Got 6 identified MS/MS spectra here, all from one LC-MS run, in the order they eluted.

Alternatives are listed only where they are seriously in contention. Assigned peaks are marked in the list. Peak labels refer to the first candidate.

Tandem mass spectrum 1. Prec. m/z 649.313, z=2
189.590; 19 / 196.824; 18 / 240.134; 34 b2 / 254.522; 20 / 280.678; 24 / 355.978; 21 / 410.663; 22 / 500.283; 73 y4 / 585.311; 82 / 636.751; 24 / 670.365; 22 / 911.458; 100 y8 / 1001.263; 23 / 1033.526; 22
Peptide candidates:
1) [Gln->pyro-Glu]-QKM[Oxidation]PAQDPVER - good
Bond coverage: 3 of 10; Protein: Glutamate synthase, small subunit (gltD-1, Q8KF59)

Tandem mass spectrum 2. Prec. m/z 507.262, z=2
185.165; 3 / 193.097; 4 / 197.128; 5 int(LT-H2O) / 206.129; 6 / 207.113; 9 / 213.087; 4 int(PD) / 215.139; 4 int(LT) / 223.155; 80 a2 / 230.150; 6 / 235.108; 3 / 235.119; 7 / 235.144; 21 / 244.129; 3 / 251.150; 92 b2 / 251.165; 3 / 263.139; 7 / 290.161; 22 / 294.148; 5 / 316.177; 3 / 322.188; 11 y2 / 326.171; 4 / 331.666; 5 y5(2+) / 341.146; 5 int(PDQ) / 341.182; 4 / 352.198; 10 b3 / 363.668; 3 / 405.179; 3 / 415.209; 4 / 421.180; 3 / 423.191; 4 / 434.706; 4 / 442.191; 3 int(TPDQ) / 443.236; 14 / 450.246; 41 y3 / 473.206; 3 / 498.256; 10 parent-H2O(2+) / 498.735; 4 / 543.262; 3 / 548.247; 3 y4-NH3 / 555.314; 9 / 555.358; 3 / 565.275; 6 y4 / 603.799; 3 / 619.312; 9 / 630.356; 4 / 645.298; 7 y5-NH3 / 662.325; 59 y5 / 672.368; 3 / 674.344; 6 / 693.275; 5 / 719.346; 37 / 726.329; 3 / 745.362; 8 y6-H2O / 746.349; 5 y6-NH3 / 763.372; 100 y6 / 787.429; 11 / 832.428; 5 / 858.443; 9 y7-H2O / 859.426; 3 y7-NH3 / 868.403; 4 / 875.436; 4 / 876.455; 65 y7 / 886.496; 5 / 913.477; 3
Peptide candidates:
1) HLTPDQFR - firm
Bond coverage: 6 of 7; Protein: DNA topoisomerase 1 (topA, Q8KGB3)

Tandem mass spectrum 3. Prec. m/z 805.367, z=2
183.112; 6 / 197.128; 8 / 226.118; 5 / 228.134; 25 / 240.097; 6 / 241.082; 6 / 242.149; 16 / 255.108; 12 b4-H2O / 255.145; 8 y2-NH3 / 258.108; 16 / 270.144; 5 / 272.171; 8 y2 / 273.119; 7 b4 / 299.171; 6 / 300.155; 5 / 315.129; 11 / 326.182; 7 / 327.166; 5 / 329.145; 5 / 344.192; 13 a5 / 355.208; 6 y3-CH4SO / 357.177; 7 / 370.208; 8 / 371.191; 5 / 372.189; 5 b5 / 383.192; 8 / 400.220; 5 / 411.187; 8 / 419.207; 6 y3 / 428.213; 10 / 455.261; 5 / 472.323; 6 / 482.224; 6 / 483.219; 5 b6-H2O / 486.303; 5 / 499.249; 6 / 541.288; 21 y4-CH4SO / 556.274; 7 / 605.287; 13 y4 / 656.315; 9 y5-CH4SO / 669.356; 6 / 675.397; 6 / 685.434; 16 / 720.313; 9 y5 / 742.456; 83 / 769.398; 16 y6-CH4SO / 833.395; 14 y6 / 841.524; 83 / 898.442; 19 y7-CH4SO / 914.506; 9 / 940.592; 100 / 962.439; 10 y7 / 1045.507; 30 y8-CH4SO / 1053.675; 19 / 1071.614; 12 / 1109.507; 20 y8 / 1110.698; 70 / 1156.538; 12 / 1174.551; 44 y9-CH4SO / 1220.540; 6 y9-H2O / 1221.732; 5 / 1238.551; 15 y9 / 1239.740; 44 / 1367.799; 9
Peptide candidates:
1) AGSGVEFELDWM[Oxidation]PR - good
Bond coverage: 9 of 13; Protein: Adhesion protein, putative (CT2106, Q8KAQ0)

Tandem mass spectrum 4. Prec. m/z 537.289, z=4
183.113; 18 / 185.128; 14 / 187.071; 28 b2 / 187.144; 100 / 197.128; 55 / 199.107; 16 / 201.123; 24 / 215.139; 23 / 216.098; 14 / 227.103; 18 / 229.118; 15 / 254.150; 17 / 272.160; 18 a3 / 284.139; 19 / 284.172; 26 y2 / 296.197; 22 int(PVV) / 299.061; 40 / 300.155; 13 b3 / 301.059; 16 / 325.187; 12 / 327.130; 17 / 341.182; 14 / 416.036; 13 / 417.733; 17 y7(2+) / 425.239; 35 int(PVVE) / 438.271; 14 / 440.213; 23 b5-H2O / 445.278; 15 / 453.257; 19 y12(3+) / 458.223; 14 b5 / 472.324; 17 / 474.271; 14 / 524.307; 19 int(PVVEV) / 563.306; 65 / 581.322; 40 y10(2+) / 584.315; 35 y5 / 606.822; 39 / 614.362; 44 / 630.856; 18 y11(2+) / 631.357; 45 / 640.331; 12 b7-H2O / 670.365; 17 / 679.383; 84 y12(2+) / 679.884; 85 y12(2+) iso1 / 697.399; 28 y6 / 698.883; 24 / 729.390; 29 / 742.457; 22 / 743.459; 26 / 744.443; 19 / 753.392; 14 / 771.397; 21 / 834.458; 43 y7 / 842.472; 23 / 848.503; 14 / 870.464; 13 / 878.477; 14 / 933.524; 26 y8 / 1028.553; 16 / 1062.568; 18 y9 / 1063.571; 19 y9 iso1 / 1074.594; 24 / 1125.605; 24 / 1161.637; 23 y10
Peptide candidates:
1) DAISAVTMPVVEVHLSNVHK - firm
Bond coverage: 12 of 19; Protein: 3-dehydroquinate dehydratase (aroQ, Q8KD64)

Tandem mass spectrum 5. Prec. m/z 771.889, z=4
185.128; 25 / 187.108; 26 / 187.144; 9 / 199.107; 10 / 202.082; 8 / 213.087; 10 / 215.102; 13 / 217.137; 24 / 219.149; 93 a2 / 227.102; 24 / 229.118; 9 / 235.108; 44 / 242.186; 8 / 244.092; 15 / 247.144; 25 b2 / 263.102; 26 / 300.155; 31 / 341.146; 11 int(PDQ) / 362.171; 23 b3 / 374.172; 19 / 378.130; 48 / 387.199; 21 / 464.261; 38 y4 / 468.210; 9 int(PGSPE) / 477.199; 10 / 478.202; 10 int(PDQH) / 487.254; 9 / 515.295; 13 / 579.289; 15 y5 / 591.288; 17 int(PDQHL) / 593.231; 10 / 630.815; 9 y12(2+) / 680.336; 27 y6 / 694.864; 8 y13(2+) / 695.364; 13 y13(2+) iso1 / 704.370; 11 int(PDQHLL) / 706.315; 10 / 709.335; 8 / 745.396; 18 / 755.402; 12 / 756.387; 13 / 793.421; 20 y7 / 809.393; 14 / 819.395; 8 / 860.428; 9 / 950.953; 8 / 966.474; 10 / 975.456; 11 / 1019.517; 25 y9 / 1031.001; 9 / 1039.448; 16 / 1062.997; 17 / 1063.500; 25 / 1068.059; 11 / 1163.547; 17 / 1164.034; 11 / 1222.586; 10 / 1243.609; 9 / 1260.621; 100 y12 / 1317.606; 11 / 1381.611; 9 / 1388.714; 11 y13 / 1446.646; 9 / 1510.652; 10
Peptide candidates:
1) FVDPDQHLLFQNEIKPGSPELTDAFAR - good
Bond coverage: 9 of 26; Protein: S-adenosylmethionine synthase, archaeal-type (CT0540, Q8KEZ2)
Likely co-fragmented peptide: AIDFDVVSNPEFLKEGDAVDDFM[Oxidation]KPDR (4+, m/z 772.12): b2 185.128, b3 300.155, y3 387.199, y4 515.295, y6 809.393, y8 1039.448, y12 1381.611, y13 1510.652

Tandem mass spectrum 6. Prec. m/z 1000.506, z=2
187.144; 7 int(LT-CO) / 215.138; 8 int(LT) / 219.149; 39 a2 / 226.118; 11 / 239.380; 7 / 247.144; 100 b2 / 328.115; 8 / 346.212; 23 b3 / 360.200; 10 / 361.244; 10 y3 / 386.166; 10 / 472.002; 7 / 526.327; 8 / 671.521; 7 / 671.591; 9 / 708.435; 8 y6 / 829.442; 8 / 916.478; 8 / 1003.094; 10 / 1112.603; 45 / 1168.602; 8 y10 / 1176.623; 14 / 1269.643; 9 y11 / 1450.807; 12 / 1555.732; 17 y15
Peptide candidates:
1) VFVVGGGDTAMEEALYLTK - good
Bond coverage: 7 of 18; Protein: Thioredoxin reductase (trxB, Q8KE48)

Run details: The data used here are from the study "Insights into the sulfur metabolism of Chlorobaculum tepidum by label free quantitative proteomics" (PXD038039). The material is from Chlorobaculum tepidum TLS. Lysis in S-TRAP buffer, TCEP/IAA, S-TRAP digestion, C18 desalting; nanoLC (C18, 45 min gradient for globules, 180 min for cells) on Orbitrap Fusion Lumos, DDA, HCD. Recorded for this sample: material: whole cell lysate; time: 20 hours post incubation. Protein cleavage by trypsin. MS2 fragmentation method: HCD.